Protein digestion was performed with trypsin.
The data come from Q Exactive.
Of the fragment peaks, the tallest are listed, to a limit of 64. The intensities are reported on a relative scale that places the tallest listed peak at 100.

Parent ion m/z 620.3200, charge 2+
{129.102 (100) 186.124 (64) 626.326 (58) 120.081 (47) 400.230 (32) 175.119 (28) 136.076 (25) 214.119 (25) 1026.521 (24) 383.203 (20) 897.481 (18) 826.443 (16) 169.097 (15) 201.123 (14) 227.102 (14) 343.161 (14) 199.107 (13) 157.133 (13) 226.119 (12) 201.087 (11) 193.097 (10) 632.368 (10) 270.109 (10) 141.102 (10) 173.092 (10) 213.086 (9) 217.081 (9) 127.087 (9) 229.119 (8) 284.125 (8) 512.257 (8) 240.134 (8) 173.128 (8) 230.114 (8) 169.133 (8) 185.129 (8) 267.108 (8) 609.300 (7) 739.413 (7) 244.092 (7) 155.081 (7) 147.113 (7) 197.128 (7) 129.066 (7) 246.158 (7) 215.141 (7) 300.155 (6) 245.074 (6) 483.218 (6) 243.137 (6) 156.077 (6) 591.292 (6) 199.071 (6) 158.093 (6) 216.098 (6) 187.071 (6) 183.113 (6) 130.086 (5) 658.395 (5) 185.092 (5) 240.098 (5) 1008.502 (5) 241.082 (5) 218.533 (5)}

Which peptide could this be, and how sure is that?
NVEASIPEPQR
P(correct): 0.99

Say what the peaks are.
175.119 = y1; 400.230 = y3; 626.326 = y5; 739.413 = y6; 826.443 = y7; 897.481 = y8; 1026.521 = y9; 214.119 = b2; 343.161 = b3; 158.093 = y1-NH3; 383.203 = y3-NH3; 609.300 = y5-NH3; 1008.502 = y9-H2O; 483.218 = b5-H2O; 186.124 = a2; 300.155 = internal VEA

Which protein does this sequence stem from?
Alpha-1,4 glucan phosphorylase (AA0117_g8473, A0A177DKS6, Alternaria alternata), residues 48 to 58.

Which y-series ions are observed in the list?
y1, y3, y5, y6, y7, y8 and y9.

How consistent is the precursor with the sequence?
Referenced to the computed m/z of 620.3200, the error is -0.1 ppm.

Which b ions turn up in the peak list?
b2 and b3.